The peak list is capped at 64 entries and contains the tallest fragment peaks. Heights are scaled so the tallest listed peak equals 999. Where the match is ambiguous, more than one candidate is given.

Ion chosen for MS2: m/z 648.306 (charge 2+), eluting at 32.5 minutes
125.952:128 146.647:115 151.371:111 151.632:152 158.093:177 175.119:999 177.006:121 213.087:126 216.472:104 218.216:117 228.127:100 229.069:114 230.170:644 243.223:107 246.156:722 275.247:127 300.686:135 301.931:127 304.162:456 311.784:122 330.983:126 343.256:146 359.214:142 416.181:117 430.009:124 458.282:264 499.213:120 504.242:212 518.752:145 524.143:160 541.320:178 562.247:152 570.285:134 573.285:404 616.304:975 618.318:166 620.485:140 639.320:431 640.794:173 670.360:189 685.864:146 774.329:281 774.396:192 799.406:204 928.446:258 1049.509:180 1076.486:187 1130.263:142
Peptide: [TMT6plex]-LDM[Oxidation]EEEER - confident, 99%
Mods: a TMT 6/10/11-plex tag on the N-terminus and oxidation on M3
Chemical formula: C49[13C]4H87N12[15N]O22S
Calculated mass: 1294.5914 Da
Matched intensity: 46%
Protein's organism: Mus musculus
Stretches of unproven order: M3-E4
Explained peaks: 175.119 y1 | 304.162 y2 | 562.247 y4 | 343.256 b1 | 458.282 b2 | 158.093 y1-NH3 | 416.181 y3-NH3 | 774.329 y6-CH4SO | 541.320 b3-CH4SO | 670.360 b4-CH4SO | 799.406 b5-CH4SO | 928.446 b6-CH4SO | 616.304 p-CH4SO++ | 230.170 cleaved tag

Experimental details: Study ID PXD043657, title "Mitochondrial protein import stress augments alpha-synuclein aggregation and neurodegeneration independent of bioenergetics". Species of origin: Mus musculus. Recorded for this sample: material: spinal cord, Triton X-100 insoluble fraction; extract: 0.5% Triton X-100 insoluble fraction. The proteins were cleaved with trypsin. Acquired on Orbitrap Fusion Lumos.